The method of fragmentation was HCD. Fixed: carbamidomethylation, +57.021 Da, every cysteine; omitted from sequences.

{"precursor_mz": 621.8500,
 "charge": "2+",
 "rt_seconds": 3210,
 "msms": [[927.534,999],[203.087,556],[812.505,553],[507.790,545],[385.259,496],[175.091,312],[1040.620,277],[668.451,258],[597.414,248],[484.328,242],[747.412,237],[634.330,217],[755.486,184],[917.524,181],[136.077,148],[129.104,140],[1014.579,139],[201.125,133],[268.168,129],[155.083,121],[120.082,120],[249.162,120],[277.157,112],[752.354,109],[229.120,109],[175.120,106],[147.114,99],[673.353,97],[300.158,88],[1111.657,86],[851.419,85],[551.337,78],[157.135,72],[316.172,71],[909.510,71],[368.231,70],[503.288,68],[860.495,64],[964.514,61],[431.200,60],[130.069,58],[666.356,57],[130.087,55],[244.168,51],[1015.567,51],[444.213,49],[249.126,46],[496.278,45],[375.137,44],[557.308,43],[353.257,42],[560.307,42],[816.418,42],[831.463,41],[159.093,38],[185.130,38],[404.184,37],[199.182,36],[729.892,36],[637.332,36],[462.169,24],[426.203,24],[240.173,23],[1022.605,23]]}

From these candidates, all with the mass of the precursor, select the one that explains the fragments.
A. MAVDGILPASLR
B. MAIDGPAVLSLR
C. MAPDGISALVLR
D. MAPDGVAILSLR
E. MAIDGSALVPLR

It's E: MAIDGSALVPLR. Count of matched b and y ions: 4 for A, 9 for B, 4 for C, 4 for D and 13 for E.

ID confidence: 99%
Peak labels: 157.135 -> internal-AI-CO | 175.091 -> a2 | 175.120 -> y1 | 185.130 -> internal-AI | 201.125 -> internal-ID-CO | 203.087 -> b2 | 229.120 -> internal-ID | 300.158 -> internal-AID | 316.172 -> b3 | 368.231 -> y3-NH3 | 385.259 -> y3 | 431.200 -> b4 | 484.328 -> y4 | 597.414 -> y5 | 668.451 -> y6 | 755.486 -> y7 | 812.505 -> y8 | 927.534 -> y9 | 1022.605 -> y10-H2O | 1040.620 -> y10 | 1111.657 -> y11